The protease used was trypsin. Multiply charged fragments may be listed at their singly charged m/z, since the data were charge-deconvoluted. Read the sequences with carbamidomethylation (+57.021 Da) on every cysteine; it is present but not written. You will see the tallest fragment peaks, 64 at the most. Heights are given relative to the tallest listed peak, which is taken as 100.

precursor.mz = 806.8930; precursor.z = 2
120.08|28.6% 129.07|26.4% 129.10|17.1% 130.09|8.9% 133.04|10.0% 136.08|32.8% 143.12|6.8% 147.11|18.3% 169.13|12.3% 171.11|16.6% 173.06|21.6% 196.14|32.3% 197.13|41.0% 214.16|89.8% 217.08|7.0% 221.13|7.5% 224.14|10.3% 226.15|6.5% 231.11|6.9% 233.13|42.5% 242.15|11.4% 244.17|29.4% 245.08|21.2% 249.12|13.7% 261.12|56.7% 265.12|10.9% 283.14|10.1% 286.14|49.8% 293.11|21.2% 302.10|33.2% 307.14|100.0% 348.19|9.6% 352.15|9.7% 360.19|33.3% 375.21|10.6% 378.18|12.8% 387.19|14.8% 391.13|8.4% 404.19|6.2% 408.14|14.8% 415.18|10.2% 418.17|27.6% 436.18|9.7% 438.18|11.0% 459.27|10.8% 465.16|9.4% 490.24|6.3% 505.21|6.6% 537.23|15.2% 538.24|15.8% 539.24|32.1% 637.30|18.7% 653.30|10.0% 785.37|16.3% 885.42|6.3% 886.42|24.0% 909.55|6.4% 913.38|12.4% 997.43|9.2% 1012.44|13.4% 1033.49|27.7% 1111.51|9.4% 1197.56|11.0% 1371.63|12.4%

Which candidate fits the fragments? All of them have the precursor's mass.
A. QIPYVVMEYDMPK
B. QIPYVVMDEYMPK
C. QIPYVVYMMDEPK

Answer: A
Number of matched b and y ions: 10 for A, 8 for B and 7 for C.

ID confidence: almost certain
Peak labels: 129.10: y1-18, 130.09: y1-17, 136.08: Imm-Y, 147.11: y1, 214.16: a2, 224.14: b2-18, 226.15: y2-18, 242.15: b2, 244.17: y2, 360.19: int(PYV), 375.21: y3, 408.14: int(EYD), 490.24: y4, 653.30: y5, 913.38: y7, 1012.44: y8, 1111.51: y9, 1371.63: y11